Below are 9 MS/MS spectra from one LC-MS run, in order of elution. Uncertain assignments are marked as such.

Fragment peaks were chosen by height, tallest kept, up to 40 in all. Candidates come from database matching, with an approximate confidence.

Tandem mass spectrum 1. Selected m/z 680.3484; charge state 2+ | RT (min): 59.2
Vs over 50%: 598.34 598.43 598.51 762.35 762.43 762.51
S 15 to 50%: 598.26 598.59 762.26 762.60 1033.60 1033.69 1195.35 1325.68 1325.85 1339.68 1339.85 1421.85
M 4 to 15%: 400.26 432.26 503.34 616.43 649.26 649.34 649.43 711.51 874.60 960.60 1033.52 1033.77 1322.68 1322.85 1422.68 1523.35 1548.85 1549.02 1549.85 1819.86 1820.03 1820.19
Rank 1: AAVDEYIPTPQR
Conf.: 0.80
Runners-up: something unlisted, probability 0.20
Explained peaks: [(400.26, "y3"), (598.43, "y5"), (711.51, "y6"), (874.60, "y7"), (649.34, "b6"), (762.43, "b7"), (960.60, "b9")]

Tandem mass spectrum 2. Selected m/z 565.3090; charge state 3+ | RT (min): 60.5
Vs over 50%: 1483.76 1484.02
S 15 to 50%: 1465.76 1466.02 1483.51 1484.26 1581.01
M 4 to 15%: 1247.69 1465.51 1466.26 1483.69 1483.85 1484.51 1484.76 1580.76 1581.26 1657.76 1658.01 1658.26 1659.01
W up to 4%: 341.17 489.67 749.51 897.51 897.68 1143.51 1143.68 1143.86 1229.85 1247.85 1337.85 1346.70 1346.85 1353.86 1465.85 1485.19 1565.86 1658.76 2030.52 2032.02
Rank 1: LPHVNIGTIGHVDHGK
Conf.: 0.60
Runners-up: something unlisted, probability 0.40
Explained peaks: [(749.51, "y7"), (1247.69, "y12"), (1346.70, "y13"), (1484.02, "y14"), (1581.01, "y15"), (1353.86, "b13"), (1229.85, "y12-H2O"), (1465.76, "y14-H2O")]

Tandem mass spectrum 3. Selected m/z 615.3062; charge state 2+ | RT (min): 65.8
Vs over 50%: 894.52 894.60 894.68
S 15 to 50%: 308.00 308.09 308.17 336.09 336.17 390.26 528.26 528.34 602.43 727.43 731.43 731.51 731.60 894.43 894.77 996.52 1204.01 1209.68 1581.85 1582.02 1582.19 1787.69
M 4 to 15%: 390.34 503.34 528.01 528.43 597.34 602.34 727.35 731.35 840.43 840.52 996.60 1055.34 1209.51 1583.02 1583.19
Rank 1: (cam)-DYYEVLGVSK
Conf.: 0.45
Runners-up: D(cam)YYEVLGVSK, probability 0.25; something unlisted, probability 0.30
Explained peaks (first sequence): [(390.26, "y4"), (503.34, "y5"), (602.43, "y6"), (731.51, "y7"), (894.60, "y8"), (336.17, "b2"), (727.43, "b5"), (840.43, "b6"), (996.52, "b8"), (308.09, "a2")]

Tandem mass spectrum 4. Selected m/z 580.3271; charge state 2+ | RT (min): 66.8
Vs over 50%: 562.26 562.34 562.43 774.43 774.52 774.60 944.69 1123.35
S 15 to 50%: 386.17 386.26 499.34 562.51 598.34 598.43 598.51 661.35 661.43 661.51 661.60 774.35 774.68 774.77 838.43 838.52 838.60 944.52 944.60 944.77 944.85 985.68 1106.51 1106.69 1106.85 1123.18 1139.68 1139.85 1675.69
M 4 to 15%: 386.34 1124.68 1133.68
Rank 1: SQGILVPGGFGK
Conf.: 0.85
Runners-up: something unlisted, probability 0.15
Precursor mass error: -0.1 ppm
Matched intensity: 27%
Order taken from the database: S1-Q2, G3-I4, P7-K12
Explained peaks: [(562.34, "y6"), (661.43, "y7"), (774.52, "y8"), (944.69, "y10"), (386.26, "b4"), (499.34, "b5"), (598.43, "b6"), (985.68, "a11")]

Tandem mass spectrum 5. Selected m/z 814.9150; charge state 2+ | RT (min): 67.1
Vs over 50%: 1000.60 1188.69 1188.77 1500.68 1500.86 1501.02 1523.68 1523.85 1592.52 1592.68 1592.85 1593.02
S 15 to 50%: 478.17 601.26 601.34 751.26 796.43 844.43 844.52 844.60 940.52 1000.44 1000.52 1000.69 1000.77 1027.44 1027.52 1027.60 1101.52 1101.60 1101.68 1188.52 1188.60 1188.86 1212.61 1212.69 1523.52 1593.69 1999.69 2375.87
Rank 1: (cam)-APSGASTGVNEALELR
Conf.: 0.35
Runners-up: something unlisted, probability 0.65
Explained peaks: [(844.52, "y7"), (1000.60, "y9"), (1101.60, "y10"), (1188.77, "y11"), (1500.86, "y15"), (751.26, "y15²⁺"), (1212.61, "b13"), (601.26, "y5 or a7")]

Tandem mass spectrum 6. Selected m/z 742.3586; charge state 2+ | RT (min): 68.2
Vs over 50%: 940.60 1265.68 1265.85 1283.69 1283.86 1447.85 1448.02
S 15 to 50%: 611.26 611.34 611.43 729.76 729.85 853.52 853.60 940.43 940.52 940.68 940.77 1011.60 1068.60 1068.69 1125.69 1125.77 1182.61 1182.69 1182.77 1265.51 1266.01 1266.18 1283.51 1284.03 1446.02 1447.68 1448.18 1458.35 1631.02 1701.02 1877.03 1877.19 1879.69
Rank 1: ISTGGGASLEFMEGK
Conf.: 0.90
Runners-up: none close
Precursor mass error: +0.1 ppm
Matched intensity: 19%
Order taken from the database: I1-S2, L9-E10, F11-K15
Explained peaks: [(611.34, "y5"), (853.52, "y7"), (940.60, "y8"), (1011.60, "y9"), (1068.69, "y10"), (1125.69, "y11"), (1182.77, "y12"), (1283.86, "y13")]

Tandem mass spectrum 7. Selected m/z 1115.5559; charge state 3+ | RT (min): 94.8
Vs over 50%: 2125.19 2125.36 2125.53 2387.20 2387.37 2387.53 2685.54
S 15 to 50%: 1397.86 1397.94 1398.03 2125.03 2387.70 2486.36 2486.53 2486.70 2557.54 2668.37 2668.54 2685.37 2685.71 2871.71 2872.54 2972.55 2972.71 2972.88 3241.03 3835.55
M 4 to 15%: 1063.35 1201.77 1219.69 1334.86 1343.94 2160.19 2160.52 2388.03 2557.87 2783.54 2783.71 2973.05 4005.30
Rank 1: NGSITSVQAVYVPADDLTDPAPATTFTHLDAR picked at isotope +1
Conf.: 0.85
Runners-up: something unlisted, probability 0.15
Matched intensity: 40%
Order taken from the database: N1-I4, S6-V7, Y11-V12, P13-D19, P20-R32
Explained peaks: [(1397.86, "y13"), (2125.36, "y20"), (1063.35, "y20²⁺"), (2387.37, "y22"), (2486.53, "y23"), (2557.54, "y24"), (2685.54, "y25"), (2871.71, "y27"), (2972.71, "y28"), (1219.69, "b12"), (2668.54, "y25-NH3"), (1201.77, "b12-H2O"), (2872.54, "y27 iso1")]

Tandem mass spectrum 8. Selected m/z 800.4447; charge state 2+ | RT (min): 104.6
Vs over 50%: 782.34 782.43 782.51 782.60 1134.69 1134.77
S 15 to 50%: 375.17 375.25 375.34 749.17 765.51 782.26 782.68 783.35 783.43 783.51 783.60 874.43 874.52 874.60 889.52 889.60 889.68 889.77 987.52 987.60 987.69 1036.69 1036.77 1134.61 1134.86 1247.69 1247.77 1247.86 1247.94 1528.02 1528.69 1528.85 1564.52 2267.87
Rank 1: APAIIFIDEIDAVGR
Conf.: 0.60
Runners-up: something unlisted, probability 0.40
Explained peaks: [(874.52, "y8"), (987.60, "y9"), (1134.77, "y10"), (1247.86, "y11"), (1528.69, "y14")]

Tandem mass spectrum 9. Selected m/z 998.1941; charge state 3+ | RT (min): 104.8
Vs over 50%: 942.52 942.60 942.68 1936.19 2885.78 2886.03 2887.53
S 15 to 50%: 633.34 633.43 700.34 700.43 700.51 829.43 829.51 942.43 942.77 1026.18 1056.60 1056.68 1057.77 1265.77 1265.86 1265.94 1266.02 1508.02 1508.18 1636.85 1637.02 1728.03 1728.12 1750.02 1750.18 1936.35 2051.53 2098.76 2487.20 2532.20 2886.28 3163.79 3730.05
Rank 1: GIDLGTTNSVVSVIEGGQPIILENPEGQR
Conf.: 0.90
Runners-up: none close
Precursor mass error: +3.1 ppm
Matched intensity: 31%
Order taken from the database: G1-V11, S12-V13, G16-Q18, P19-I21, N24-R29
Explained peaks: [(700.43, "y6"), (829.51, "y7"), (942.60, "y8"), (1265.86, "y11"), (633.43, "y11²⁺"), (1508.18, "y14"), (1637.02, "y15"), (1750.02, "y16"), (1936.19, "y18"), (1057.77, "b11"), (1728.03, "b18"), (2051.53, "b21"), (1026.18, "b21²⁺")]

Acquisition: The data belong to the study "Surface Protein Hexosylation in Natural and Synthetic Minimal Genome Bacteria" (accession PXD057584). The study's record names Mycoplasmoides genitalium G37 and Mycoplasma mycoides subsp. capri str. GM12. Stationary-phase cells grown in SP4 with maltose, PBS-washed, osmotically lysed, membranes pelleted at 36,000 x g; Rapigest, reduction/alkylation, trypsin/Lys-C digest, C18 cleanup; nanoLC C18 on Orbitrap Velos Pro, top-18 CID DDA. Sample conditions: strain: JCVI-Syn3A; material: membrane-enriched cell fraction; genotype: synthetic minimal genome; medium: SP4 medium with 3 mg/mL maltose; time: stationary phase; extract: trypsin/Lys-C digest, C18 cleanup. Protease used: trypsin. Note that the instrument was LTQ Orbitrap Velos Pro. Fragment m/z values are accurate only to about 0.5.